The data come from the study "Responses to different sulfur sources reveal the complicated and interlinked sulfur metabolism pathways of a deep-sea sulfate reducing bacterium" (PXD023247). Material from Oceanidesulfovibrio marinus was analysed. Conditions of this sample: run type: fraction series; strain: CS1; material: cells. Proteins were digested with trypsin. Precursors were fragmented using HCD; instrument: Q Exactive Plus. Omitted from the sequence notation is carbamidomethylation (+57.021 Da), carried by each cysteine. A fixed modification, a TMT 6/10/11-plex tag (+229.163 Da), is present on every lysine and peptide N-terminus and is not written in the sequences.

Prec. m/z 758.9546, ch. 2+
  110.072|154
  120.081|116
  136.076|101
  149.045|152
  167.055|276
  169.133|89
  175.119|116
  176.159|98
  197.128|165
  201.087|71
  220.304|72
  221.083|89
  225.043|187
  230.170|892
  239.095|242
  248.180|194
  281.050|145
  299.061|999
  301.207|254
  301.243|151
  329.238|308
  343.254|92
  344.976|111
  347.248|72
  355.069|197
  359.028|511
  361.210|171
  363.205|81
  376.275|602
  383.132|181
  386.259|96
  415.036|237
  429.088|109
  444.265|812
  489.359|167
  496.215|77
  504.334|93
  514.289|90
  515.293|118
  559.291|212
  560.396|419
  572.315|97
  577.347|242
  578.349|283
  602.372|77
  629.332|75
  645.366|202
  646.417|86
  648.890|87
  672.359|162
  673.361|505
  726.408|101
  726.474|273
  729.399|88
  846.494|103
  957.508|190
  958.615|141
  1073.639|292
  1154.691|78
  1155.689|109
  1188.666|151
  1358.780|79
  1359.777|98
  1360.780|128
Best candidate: VN(deam)DAVIDAIK
ID confidence: almost certain, 99%
Mods: deamidation on N2; Formula: C62[13C]8H119N13[15N]2O21; Error: +2.1 ppm; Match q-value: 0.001; Protein: Acetate kinase (ackA, A0A6P1ZHA9); Protein positions: 112-121; Species: Oceanidesulfovibrio marinus; Precursor neutral mass: 1515.895 Da; Residues whose order the peaks leave open: A4-V5, I6-D7
Labelled peaks:
tag ion: 230.170
a1: 301.243
b1: 329.238
y1: 376.275
b2: 444.265
y2: 489.359
b3: 559.291
y3: 560.396
b5: 729.399
b7: 957.508
y7: 958.615
y8: 1073.639
y9: 1188.666